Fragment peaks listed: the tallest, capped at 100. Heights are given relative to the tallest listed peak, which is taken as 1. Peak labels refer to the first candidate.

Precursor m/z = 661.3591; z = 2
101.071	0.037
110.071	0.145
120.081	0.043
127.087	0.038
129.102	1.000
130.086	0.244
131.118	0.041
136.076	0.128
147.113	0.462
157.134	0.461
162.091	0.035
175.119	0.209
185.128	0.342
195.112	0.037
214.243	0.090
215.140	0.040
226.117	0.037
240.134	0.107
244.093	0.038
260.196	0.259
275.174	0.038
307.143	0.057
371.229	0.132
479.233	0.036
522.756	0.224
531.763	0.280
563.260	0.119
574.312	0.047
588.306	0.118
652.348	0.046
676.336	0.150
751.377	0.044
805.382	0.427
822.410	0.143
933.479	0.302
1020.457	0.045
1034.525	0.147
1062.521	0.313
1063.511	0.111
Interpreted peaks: 147.113 = y1, 260.196 = y2, 563.260 = b4, 676.336 = b5, 805.382 = b6, 933.479 = b7, 1062.521 = b8, 531.763 = b8^2+, 588.306 = b9^2+, 129.102 = y1-18, 130.086 = y1-17, 371.229 = y3-18, 522.756 = b8-18^2+, 1034.525 = a8, 652.348 = p-18^2+, 244.093 = int NE, 136.076 = imm. Y
Best candidate: YRNEIEKELK
Match confidence: 0.99
Elemental formula: C58H96N16O19
Precursor error: -0.1 ppm
Share of listed intensity explained: 67%
Taxon: Dreissena polymorpha
Neutral mass: 1320.704 Da
Order taken from the database: Y1-E4

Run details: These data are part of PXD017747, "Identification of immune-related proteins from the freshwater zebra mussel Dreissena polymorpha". Sample origin: Dreissena polymorpha. Protease used: trypsin. Instrument | Q Exactive HF.